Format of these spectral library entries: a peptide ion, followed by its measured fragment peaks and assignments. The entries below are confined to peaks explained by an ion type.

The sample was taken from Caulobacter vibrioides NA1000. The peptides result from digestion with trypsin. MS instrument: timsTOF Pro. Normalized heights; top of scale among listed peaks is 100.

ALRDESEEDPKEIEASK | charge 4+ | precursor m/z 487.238
(901.495,100) [y8]; (676.350,47) [y6]; (801.372,29) [b7]; (585.298,24) [b5]; (672.329,23) [b6];
(654.320,21) [b6-H2O]; (456.255,19) [b4]; (557.305,18) [a5]; (547.304,16) [y5]; (668.360,13) [int PKEIEA];
(1874.897,12) [y16]; (658.340,12) [y6-H2O]; (434.225,11) [y4]; (442.249,11) [y8-H2O^2]; (1127.558,9) [y10-H2O];
(637.810,8) [y11^2]; (341.230,8) [b3]; (644.333,8) [a6]; (1761.809,7) [y15]; (700.318,7) [b12^2];
(597.322,7) [int PKEIE]; (305.181,7) [y3]; (355.194,7) [int PKE]; (804.448,6) [y7]; (416.216,6) [y4-H2O]
Probability: 0.99